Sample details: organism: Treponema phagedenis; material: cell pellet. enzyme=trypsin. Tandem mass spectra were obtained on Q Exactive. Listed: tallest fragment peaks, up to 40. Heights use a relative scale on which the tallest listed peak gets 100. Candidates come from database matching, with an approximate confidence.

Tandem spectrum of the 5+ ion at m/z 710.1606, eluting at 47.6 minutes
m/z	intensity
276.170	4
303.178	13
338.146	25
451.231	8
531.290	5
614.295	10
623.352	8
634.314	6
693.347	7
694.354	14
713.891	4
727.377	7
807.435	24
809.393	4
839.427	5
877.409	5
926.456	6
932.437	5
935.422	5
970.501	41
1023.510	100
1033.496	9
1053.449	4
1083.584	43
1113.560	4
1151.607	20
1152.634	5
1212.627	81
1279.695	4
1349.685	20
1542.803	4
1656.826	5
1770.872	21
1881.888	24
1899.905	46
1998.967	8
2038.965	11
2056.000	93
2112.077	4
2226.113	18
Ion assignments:
mz,ion
276.170,y_2
303.178,y_5-H2O^2+
623.352,y_5
713.891,y_12^2+
839.427,y_7
926.456,y_8
1023.510,y_9
1113.560,y_20^2+
1151.607,y_10
1279.695,y_11
1656.826,y_14
1770.872,y_15
1881.888,y_16-H2O
1899.905,y_16
1998.967,y_17
2038.965,y_18-NH3
2056.000,y_18
2226.113,y_20
ID: IIVNSGTKEESYGLGVENDDFKKPSSESFITR (fairly confident, 90%)
Chemical formula: C155H244N40O55 | Calculated mass: 3545.7526 Da